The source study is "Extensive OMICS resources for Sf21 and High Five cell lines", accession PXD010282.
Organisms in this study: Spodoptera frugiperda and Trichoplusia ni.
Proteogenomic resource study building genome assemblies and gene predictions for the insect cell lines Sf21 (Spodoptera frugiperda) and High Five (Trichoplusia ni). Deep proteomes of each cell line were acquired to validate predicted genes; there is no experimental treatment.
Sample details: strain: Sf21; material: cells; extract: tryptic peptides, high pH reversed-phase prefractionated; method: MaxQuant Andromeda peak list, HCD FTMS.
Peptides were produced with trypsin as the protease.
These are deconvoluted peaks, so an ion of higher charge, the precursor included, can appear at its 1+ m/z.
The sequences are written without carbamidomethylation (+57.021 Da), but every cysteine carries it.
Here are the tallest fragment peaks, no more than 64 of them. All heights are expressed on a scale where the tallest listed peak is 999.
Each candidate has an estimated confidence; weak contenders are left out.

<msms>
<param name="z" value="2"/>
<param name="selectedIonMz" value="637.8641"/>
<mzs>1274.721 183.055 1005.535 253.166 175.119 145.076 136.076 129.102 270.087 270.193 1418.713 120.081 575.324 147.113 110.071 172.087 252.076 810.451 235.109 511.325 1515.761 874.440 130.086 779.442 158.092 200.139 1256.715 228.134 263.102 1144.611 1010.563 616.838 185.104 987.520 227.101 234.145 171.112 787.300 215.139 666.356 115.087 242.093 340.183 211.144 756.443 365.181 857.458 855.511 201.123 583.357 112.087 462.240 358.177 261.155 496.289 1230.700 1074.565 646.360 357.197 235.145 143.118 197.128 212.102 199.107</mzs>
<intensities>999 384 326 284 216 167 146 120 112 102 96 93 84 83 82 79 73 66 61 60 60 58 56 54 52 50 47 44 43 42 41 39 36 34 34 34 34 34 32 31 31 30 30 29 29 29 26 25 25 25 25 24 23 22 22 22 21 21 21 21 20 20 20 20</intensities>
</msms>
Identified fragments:
  112.087 R-NH3 immonium
  120.081 F immonium
  158.092 y1-NH3
  175.119 y1
  253.166 b2-NH3
  270.193 b2
  496.289 b4
  666.356 y6
  756.443 b6
  779.442 y7
  855.511 b7
  987.520 y9-H2O
  1005.535 y9
  1144.611 y10-NH3
  1274.721 precursor
Peptide call: IRPELFVTGSR, probability 99%
PTMs: none | Calculated mass: 1273.7143 Da | Precursor error: -0.5 ppm | Intensity explained: 46% | Bonds covered: 6 of 10 | Observed mass: 1273.714 Da